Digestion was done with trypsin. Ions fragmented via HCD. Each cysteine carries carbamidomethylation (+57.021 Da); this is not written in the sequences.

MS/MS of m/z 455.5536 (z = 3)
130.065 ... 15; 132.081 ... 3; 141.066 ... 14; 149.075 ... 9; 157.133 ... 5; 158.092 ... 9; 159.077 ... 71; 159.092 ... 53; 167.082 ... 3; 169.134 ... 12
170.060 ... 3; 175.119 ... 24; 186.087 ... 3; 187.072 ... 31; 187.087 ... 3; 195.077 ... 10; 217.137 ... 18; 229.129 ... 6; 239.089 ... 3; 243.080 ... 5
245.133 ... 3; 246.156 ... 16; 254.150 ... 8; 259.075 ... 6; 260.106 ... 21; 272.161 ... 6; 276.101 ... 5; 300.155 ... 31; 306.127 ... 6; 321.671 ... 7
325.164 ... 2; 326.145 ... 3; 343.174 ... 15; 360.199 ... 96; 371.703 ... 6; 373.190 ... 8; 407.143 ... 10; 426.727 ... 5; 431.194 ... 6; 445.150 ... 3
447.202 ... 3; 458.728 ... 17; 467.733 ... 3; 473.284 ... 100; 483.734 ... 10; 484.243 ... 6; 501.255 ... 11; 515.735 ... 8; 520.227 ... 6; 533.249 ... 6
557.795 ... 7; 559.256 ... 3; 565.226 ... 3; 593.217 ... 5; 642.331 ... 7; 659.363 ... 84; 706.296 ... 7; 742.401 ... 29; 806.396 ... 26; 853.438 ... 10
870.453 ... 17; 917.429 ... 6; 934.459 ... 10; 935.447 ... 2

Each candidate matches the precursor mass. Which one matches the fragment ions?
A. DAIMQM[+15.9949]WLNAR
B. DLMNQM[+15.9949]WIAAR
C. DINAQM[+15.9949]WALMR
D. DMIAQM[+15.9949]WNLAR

A fits best. b and y ions matched in the spectrum: 14 for A, 2 for B, 1 for C and 10 for D.

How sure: 99%
Annotated peaks: 158.092 -> y1-NH3, 159.077 -> a2, 159.092 -> Imm-W, 175.119 -> y1, 186.087 -> int NA, 187.072 -> b2, 217.137 -> int IM-CO, 229.129 -> y2-NH3, 245.133 -> int IM, 246.156 -> y2, 260.106 -> int MQ, 272.161 -> a3, 276.101 -> int QM[+15.9949], 300.155 -> b3, 321.671 -> y5-NH3^2, 343.174 -> y3-NH3, 360.199 -> y3, 373.190 -> int IMQ, 407.143 -> int MQM[+15.9949], 431.194 -> b4, 467.733 -> y7^2, 473.284 -> y4, 501.255 -> y8-CH4SO^2, 520.227 -> int IMQM[+15.9949], 533.249 -> y8^2, 559.256 -> b5, 593.217 -> int MQM[+15.9949]W, 642.331 -> y5-NH3, 659.363 -> y5, 706.296 -> b6, 742.401 -> y6-CH4SO, 806.396 -> y6, 870.453 -> y7-CH4SO, 917.429 -> y7-NH3, 934.459 -> y7